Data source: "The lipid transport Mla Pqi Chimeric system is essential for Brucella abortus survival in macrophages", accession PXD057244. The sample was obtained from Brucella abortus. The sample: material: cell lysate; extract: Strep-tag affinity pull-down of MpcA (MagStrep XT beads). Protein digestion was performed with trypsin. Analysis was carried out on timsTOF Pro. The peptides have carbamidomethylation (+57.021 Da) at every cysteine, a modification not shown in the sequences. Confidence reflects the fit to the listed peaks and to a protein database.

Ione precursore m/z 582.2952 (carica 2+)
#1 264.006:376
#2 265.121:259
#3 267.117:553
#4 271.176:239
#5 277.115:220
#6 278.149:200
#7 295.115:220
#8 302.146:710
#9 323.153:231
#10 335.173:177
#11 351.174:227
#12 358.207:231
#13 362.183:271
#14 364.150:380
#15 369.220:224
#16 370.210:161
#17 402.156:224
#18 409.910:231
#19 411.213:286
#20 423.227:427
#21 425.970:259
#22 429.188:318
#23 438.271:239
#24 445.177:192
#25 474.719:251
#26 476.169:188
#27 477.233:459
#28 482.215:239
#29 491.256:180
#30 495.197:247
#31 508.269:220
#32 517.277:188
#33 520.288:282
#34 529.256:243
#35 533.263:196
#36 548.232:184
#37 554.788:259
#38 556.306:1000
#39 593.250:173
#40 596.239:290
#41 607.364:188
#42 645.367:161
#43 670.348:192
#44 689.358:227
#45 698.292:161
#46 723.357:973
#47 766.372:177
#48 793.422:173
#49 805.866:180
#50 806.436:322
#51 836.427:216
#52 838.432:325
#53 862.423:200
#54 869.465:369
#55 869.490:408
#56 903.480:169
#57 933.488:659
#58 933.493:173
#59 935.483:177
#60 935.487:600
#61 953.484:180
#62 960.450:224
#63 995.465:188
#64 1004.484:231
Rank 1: ETPILQM(+15.99)MGK
Confidence: toss-up, 50%
Alternative assignments: ETPILQMM(+15.99)GK, toss-up, 45%
Positional isomers that this scan does not fully resolve.
Protein match: sn-glycerol-3-phosphate-binding periplasmic protein UgpB (ugpB, Q578E6) | Measured neutral mass: 1162.576 Da
Fragment annotation, taking the likeliest candidate:
335.173  y3
362.183  y6++
423.227  b4-H2O
482.215  y4
593.250  y5-NH3
723.357  y6
836.427  y7
869.490  y8-CH4SO
933.488  y8
960.450  b8